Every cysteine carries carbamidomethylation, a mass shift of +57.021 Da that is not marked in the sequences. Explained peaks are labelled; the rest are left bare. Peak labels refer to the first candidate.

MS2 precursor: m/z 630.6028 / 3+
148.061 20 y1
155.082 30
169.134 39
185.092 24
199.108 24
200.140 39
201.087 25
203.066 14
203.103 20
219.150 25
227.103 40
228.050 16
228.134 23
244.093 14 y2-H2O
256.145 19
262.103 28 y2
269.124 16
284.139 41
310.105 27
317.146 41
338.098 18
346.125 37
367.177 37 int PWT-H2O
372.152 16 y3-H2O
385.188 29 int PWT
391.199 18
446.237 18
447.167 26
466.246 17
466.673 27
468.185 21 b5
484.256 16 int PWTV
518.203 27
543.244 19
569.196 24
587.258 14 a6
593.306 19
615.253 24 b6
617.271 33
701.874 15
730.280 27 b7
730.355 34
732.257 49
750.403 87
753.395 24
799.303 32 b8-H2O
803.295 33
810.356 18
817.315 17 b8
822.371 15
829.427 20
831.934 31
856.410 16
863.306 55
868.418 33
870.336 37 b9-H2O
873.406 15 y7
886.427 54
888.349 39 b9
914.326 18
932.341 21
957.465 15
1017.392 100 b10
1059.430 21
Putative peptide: GGDTHFDSAEPWTVQNE
Estimated confidence: 0.99
Chemical formula: C81H112N22O31 | Precursor mass error: +0.1 ppm | Matched intensity: 27% | Backbone bonds with an ion: 8 of 16 | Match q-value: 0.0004 | From protein: Matrix metalloproteinase-14 (Mmp14, P53690) | Protein positions: 210-226 | Neutral mass: 1888.787 Da

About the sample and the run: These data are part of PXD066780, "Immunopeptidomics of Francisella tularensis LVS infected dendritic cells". The peptides were measured without protease digestion. Spectra were acquired on Q Exactive.